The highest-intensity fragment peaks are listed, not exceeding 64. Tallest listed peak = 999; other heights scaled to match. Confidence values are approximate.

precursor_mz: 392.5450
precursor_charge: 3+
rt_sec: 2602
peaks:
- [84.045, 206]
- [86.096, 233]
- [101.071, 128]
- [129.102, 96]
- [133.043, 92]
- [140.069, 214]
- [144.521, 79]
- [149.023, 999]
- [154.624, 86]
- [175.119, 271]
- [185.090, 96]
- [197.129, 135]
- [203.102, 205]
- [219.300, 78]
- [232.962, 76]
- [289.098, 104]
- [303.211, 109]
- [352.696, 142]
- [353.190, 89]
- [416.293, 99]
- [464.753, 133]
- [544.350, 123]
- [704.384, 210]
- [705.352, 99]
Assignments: 175.119 = y1, 303.211 = y2, 416.293 = y3, 544.350 = y4, 704.384 = y5, 352.696 = y5²⁺, 464.753 = y7-NH3²⁺, 203.102 = a2, 84.045 = immonium E-H2O, 86.096 = immonium L/I, 101.071 = immonium Q, 133.043 = immonium C(cam)
Peptide: TEQLC(+57.02)QLKR, 0.99
Formula: C48H86N16O16S; Explained intensity: 48%; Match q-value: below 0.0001; Source protein: Polysaccharide pyruvyl transferase domain-containing protein (SP_0355, A0A0H2UNJ0); Location: 174-182; Organism: Streptococcus pneumoniae; Measured neutral mass: 1174.613 Da; Residues the ladder does not order: T1-L4

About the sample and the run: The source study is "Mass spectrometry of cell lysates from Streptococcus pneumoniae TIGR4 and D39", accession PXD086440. The study's record names Streptococcus pneumoniae TIGR4 and Streptococcus pneumoniae D39. The peptides result from digestion with trypsin. The mass spectrometer was Q Exactive HF.